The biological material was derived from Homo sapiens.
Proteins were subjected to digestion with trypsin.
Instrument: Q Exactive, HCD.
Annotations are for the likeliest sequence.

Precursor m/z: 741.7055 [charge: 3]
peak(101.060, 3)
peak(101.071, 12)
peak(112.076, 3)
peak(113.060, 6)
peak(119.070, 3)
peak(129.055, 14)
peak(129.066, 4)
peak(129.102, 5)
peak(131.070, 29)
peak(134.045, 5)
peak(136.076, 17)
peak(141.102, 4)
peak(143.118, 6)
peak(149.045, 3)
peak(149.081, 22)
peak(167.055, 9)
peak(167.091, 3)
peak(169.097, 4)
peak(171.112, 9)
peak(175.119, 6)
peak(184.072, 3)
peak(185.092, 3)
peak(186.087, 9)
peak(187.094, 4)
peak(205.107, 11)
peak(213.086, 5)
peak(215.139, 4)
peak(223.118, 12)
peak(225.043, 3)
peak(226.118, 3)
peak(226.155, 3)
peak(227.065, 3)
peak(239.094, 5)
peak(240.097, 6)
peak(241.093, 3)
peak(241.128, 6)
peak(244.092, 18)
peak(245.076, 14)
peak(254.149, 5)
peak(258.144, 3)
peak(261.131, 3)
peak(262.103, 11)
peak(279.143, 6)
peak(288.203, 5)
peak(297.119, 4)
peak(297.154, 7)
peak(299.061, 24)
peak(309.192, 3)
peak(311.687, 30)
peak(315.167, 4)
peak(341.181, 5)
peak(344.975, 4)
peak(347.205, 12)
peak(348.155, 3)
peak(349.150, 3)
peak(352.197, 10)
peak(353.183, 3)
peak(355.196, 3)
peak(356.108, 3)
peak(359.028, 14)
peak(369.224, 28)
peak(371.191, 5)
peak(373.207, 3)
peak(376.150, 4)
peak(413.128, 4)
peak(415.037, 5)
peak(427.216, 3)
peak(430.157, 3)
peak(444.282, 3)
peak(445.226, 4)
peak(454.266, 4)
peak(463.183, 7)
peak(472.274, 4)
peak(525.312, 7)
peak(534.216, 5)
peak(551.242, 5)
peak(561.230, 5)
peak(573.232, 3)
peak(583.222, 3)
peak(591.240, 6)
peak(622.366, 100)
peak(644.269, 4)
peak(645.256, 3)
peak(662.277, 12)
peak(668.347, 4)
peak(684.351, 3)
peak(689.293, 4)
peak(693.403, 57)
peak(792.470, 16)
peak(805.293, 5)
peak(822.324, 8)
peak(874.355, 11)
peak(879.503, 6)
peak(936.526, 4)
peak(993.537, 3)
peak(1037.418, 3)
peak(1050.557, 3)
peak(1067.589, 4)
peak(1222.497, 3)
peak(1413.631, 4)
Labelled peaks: y1 = 175.12, y3 = 369.22, y4 = 525.31, y5 = 622.37, y5^2 = 311.69, y6 = 693.40, y6^2 = 347.21, y7 = 792.47, y8 = 879.50, y9 = 936.53, y10 = 993.54, y11 = 1050.56, y16^2 = 668.35, b2 = 171.11, b3 = 258.14, b5 = 472.27, y3-NH3 = 352.20, b4-H2O = 341.18, b5-H2O = 454.27, b7-H2O = 684.35, b18-H2O = 1413.63, a2 = 143.12, a5 = 444.28, internal EGG = 244.09, internal GSVA = 315.17, internal SVAP = 355.20, internal ASTL = 373.21, internal TLTE = 445.23
Matches:
  VASTLTEEGGGGGGGGGSVAPK(+27.99)PPR, probability 90%
Modified residues: formylation on K22; Elemental formula: C92H151N29O35; Calculated mass: 2222.0927 Da; Bonds covered: 14 of 24; Protein's organism: Homo sapiens; Observed mass: 2222.095 Da